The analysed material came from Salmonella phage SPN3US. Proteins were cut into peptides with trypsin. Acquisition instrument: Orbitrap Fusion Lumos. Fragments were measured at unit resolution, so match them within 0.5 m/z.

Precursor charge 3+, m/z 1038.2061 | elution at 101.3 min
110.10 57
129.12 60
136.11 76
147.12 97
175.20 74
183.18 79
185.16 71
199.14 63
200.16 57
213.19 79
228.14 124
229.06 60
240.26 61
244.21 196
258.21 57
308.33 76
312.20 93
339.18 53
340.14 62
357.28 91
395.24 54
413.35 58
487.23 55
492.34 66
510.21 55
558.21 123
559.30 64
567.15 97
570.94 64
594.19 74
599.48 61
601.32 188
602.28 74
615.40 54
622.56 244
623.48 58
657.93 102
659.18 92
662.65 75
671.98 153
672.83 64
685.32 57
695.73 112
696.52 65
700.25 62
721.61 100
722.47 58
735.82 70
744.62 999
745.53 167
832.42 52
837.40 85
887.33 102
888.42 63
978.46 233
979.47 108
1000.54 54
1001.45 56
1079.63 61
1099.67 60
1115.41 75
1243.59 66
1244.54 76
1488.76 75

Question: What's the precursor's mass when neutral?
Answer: The neutral mass is 3111.596 Da, from (m/z − 1.00728) × 3.

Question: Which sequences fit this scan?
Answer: GSIYHTIDLDQVVLAPPLTTPC[Carbamidomethyl]FGQLEK (0.99)

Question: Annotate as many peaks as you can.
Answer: y1 147.12, y8 978.46, y9 1079.63, y12++ 695.73, y13++ 744.62, b5 558.21, b6 659.18, b8 887.33, b9 1000.54, b10 1115.41, b11 1243.59, b11++ 622.56, b12++ 671.98, y1-H2O 129.12, b13++ or y6 721.61, imm(H) 110.10, imm(Y) 136.11, b8 isotope 888.42, y8 isotope 979.47